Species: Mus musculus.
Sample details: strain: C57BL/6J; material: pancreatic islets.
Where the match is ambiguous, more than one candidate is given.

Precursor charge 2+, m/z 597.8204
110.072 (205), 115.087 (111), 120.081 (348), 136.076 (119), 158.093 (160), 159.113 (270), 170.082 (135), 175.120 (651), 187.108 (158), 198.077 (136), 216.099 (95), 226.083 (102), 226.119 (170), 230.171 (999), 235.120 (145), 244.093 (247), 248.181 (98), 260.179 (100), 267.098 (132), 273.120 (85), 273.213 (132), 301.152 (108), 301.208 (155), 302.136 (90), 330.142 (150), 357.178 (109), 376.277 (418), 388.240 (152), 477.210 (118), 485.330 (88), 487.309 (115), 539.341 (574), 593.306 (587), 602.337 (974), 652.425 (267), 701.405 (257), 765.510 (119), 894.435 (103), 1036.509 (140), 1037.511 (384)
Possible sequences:
  [TMT6plex]-ASVDVFGN[Deamidated]R 99%
PTMs: a TMT 6/10/11-plex tag on the N-terminus and deamidation on N8; Elemental formula: C49[13C]4H84N13[15N]O17; Precursor mass error: +1.6 ppm; Share of listed intensity explained: 58%; Bonds covered: 6 of 8; Organism: Mus musculus; Neutral mass: 1193.626 Da; Stretches of unproven order: F6-N8
Assigned peaks: 175.120 y1; 593.306 y5; 894.435 y8; 301.208 b1; 388.240 b2; 487.309 b3; 602.337 b4; 701.405 b5; 158.093 y1-NH3; 273.120 y2-NH3; 330.142 y3-NH3; 477.210 y4-NH3; 273.213 a1; 159.113 int(SV-CO); 187.108 int(SV); 302.136 int(SVD); 120.081 imm(F); 230.171 cleaved tag